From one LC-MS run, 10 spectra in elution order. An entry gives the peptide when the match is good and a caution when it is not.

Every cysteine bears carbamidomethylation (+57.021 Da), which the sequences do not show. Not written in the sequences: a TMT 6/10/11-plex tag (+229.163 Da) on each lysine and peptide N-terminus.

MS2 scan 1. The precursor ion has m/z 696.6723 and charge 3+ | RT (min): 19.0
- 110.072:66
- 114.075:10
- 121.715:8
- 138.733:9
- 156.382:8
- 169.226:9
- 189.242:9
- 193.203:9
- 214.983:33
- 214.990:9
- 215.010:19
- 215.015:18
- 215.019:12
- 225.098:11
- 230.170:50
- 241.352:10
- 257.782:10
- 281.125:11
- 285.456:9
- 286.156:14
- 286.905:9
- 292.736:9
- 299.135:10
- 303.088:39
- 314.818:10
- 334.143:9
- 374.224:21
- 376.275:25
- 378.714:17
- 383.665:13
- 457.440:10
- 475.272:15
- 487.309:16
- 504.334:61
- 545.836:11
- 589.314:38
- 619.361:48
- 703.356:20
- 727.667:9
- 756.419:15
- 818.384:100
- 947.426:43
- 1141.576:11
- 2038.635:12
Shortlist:
* GSTNNDEPSNSHDQK (prob. 99%)
Fragment ions:
b6 818.384
H immonium 110.072
y2 504.334
tag ion 230.170
y3 619.361
b7 947.426
b4 589.314
y1 376.275
b2 374.224
b5 703.356
y4++ 378.714
y2-NH3 487.309
y4 756.419
b3 475.272
y8 1141.576
internal SH 225.098
internal PSN-H2O 281.125
internal PSN 299.135

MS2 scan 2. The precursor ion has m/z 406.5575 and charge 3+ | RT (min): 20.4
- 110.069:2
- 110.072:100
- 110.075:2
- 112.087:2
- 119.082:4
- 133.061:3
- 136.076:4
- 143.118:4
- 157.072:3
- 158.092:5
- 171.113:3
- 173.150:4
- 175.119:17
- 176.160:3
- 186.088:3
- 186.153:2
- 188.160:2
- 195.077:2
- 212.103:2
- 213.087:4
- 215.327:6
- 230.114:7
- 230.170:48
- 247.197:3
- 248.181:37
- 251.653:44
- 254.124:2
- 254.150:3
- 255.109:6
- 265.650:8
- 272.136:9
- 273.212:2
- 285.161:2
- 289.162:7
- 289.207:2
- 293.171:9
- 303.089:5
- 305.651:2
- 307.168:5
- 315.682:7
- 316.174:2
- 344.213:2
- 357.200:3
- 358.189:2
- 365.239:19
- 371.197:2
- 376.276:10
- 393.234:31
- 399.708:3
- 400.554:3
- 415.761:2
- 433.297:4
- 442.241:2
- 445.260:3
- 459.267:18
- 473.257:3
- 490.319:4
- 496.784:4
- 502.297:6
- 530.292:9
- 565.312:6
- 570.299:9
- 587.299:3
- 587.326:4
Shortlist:
* YHTQGINR (prob. 75%)
Fragment ions:
H immonium 110.072
tag ion 230.170
b1 393.234
a1 365.239
y4 459.267
y1 175.119
b2 530.292
y5-NH3 570.299
y2-NH3 272.136
b2++ 265.650
y2 289.162
internal TQ 230.114
a2 502.297
b3-H2O++ 307.168
y1-NH3 158.092
Y immonium 136.076
y5 587.326
internal GI-CO 143.118
internal GI 171.113
b5-H2O++ 399.708
internal QG 186.088
prec-H2O+++ 400.554
y4-NH3 442.241
b3++ 316.174
R-NH3 immonium 112.087
internal TQ-H2O 212.103
b4-H2O++ 371.197

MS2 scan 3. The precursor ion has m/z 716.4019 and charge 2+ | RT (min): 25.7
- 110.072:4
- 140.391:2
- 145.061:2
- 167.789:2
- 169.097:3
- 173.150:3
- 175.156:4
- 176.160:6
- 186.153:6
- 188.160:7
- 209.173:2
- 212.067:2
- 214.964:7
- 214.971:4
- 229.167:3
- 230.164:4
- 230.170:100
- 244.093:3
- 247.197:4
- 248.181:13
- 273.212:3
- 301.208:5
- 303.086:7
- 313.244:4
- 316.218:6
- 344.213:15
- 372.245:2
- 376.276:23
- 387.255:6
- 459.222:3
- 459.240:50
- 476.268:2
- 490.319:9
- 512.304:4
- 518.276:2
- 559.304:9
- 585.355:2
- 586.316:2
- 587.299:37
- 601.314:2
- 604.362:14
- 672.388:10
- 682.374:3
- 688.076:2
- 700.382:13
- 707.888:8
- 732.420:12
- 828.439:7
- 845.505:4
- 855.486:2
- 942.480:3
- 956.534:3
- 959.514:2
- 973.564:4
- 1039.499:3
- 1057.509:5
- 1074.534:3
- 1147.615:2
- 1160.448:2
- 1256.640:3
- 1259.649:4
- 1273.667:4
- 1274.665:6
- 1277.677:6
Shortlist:
* NDQIQNNK (prob. 98%)
Fragment ions:
tag ion 230.170
b2 459.240
b3 587.299
y1 376.276
b1 344.213
y3 604.362
b4 700.382
y4 732.420
a4 672.388
a3 559.304
y2 490.319
prec-NH3++ 707.888
b5 828.439
a1 316.218
y5 845.505
y6 973.564
b6 942.480
y6-NH3 956.534
internal DQ 244.093
b4-H2O 682.374
b7-NH3 1039.499

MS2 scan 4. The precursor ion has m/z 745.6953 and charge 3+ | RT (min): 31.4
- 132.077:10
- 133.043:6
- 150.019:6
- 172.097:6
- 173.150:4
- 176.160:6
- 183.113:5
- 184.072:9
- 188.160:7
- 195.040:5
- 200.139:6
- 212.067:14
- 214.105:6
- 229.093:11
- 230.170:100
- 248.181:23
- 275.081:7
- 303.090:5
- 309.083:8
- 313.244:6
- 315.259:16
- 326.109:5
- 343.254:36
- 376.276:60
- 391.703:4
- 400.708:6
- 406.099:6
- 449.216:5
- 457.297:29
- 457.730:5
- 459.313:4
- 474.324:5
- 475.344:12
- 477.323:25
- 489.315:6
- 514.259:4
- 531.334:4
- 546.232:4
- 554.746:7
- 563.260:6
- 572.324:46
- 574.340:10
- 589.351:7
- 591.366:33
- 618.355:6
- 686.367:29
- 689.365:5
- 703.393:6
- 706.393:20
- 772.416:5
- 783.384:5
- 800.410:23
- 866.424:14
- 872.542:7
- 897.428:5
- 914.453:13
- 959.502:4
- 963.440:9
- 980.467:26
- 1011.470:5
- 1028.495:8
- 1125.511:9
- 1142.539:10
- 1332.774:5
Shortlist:
* INDNNNNNINCDNTK (prob. 90%)
Fragment ions:
tag ion 230.170
y1 376.276
b3 572.324
b1 343.254
y3 591.366
b4 686.367
b2 457.297
y6 980.467
y2 477.323
b5 800.410
y4 706.393
a1 315.259
y5 866.424
b6 914.453
internal NN 229.093
y3-NH3 574.340
b8 1142.539
b8-NH3 1125.511
y6-NH3 963.440
b7 1028.495
internal NC 275.081
C(cam) immonium 133.043
b6-NH3 897.428
b7-NH3 1011.470
b5-NH3 783.384
y4-NH3 689.365
a5 772.416
y2-H2O 459.313

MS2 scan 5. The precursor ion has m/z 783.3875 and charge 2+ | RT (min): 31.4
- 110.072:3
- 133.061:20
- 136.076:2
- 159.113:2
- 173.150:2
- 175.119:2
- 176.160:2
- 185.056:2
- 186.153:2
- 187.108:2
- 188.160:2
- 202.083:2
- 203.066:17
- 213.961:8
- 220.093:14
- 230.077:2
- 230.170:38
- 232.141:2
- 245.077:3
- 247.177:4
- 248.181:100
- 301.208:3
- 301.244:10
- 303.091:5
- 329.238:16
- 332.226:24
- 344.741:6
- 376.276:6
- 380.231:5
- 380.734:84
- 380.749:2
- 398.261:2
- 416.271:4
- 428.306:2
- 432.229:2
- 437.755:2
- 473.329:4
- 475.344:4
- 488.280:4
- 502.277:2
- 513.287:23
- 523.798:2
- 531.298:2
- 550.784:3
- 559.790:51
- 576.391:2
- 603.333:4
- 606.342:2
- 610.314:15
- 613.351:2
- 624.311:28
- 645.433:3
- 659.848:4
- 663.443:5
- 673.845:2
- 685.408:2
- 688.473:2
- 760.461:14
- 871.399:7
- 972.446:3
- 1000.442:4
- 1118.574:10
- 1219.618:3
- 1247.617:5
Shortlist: no peptide assigned

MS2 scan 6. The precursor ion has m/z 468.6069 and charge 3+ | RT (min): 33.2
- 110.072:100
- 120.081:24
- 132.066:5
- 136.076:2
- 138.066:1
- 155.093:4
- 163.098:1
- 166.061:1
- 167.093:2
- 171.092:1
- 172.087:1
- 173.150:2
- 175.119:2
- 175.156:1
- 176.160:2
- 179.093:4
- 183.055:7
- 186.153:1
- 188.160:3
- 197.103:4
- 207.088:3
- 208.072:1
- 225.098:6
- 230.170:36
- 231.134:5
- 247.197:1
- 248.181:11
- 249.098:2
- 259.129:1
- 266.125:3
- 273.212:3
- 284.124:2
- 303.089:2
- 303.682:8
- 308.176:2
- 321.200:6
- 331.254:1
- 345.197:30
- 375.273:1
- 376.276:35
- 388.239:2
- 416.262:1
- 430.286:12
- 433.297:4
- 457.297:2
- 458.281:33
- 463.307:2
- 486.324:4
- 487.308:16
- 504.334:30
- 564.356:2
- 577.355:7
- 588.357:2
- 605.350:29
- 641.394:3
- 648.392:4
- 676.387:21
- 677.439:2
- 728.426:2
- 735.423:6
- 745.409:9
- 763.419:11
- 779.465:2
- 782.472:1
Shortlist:
* DIFASHQK (prob. 95%)
Fragment ions:
H immonium 110.072
tag ion 230.170
y1 376.276
b2 458.281
b1 345.197
y2 504.334
b3 605.350
F immonium 120.081
b4 676.387
y2-NH3 487.308
a2 430.286
b5 763.419
b5-H2O 745.409
a3 577.355
a5 735.423
internal SH 225.098
y3++ 321.200
a4 648.392
y2-H2O 486.324
internal SH-CO 197.103
y3 641.394
internal SH-H2O 207.088
internal HQ 266.125
y4 728.426

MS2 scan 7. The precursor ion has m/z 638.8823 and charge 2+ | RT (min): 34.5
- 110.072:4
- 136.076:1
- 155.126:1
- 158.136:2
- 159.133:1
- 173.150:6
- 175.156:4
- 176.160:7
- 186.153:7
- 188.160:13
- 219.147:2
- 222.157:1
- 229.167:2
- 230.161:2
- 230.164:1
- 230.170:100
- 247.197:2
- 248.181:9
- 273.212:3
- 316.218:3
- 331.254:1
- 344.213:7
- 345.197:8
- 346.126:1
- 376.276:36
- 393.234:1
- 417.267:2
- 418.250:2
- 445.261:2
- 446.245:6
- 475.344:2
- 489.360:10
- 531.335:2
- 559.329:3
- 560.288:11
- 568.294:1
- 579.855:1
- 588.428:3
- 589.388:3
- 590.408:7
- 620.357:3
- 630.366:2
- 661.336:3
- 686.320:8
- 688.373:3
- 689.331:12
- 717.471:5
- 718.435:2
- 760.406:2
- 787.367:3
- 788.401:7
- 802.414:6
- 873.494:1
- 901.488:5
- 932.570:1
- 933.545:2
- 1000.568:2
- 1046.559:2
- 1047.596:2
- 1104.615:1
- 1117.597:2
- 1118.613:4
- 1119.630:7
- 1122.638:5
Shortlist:
* NTDEVLK (prob. 85%)
Fragment ions:
tag ion 230.170
y1 376.276
b4 689.331
b3 560.288
y2 489.360
b1 344.213
b5 788.401
y4 717.471
b6 901.488
a1 316.218
a4 661.336
y3 588.428
y6 933.545
b2 445.261
a5 760.406
a2 417.267
prec-NH3++ 630.366
a6 873.494
internal TDE 346.126

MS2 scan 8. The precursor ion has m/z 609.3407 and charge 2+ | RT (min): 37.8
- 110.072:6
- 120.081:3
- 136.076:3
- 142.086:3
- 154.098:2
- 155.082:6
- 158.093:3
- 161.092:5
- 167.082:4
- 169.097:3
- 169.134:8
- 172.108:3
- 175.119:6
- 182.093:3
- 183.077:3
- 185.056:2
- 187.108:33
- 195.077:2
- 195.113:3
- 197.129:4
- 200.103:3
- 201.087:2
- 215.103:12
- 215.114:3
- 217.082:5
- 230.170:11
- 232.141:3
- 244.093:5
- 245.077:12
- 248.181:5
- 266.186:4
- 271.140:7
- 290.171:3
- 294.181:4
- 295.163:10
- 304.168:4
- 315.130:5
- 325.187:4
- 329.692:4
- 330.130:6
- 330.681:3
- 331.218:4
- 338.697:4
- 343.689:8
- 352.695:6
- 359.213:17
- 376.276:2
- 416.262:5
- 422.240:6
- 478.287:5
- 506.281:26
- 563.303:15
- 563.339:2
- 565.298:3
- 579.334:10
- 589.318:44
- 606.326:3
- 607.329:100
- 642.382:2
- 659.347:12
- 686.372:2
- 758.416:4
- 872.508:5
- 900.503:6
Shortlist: no peptide assigned

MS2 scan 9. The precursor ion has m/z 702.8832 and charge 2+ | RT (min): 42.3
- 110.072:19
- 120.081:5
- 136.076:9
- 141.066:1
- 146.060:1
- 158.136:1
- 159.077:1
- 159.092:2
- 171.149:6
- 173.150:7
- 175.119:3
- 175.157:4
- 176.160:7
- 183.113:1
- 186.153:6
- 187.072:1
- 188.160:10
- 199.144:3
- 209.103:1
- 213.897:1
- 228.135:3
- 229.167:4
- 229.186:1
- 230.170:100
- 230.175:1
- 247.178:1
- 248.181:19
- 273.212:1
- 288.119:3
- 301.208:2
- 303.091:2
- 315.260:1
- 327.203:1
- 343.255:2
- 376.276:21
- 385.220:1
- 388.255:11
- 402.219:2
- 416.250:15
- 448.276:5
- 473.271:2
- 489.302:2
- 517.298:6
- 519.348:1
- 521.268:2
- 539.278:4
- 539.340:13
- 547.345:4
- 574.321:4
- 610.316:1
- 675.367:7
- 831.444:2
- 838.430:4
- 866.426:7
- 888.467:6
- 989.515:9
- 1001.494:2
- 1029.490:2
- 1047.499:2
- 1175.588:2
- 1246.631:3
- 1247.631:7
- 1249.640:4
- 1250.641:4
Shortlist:
* WTGEYYK (prob. 60%)
Fragment ions:
tag ion 230.170
y1 376.276
b1 416.250
y2 539.340
a1 388.255
y6 989.515
Y immonium 136.076
b5 866.426
y5 888.467
b2 517.298
a5 838.430
b3 574.321
internal TGE 288.119
b6 1029.490
y4 831.444
a2 489.302
W immonium 159.092
a6 1001.494

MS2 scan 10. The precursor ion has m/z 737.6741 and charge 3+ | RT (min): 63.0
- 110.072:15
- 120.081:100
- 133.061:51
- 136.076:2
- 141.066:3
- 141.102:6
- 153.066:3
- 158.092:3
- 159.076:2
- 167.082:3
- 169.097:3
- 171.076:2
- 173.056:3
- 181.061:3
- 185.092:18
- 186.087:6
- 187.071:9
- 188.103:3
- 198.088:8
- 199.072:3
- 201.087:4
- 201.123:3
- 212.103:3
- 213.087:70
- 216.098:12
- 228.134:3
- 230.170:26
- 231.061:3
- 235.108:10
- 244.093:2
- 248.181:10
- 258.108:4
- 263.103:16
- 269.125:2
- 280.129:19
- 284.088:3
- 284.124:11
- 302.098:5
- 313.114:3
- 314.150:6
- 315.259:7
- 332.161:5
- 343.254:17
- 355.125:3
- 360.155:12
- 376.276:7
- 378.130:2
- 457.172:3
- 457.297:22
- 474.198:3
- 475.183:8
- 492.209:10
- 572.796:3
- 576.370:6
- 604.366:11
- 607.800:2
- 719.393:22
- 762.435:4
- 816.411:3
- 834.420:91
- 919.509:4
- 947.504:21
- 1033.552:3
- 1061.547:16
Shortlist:
* LNFDDLNTNADGEAPDFN (prob. 99%)
Fragment ions:
F immonium 120.081
b5 834.420
internal PD 213.087
y1 133.061
tag ion 230.170
b4 719.393
b2 457.297
b6 947.504
y2 280.129
internal PD-CO 185.092
b1 343.254
b7 1061.547
y2-NH3 263.103
internal NT 216.098
internal PDF 360.155
internal APD 284.124
b3 604.366
y4 492.209
internal AD 187.071
internal NT-H2O 198.088
y4-NH3 475.183
a1 315.259
a3 576.370
internal AP-CO 141.102
internal NA 186.087
internal DGE 302.098
internal GEA 258.108
internal EA 201.087
a6 919.509
internal AP 169.097
internal LN 228.134
internal NA-CO 158.092
internal DGE-H2O 284.088
internal DG 173.056
b5-H2O 816.411
y4-H2O 474.198
internal NT-CO 188.103
internal DD 231.061
a7 1033.552
internal AD-CO 159.076
internal ADG 244.093
y3-NH3 378.130

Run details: Sample from Plasmodium falciparum. Live parasite cells treated with SC83288 dose series or DMSO, heat challenged, soluble proteins digested, TMT labelled (DMSO TMT131, highest dose TMT126), pooled, high-pH reversed-phase fractionated into 20 fractions, analysed on Q Exactive. Conditions of this sample: run type: fraction series; material: live cells; treatment: SC83288 dose series and vehicle (DMSO); thermal challenge temperature: 37 °C; TMT channels: 10-point SC83288 concentration range and DMSO; fraction: 8. Protease used: trypsin. Spectra from Q Exactive, fragmentation method HCD.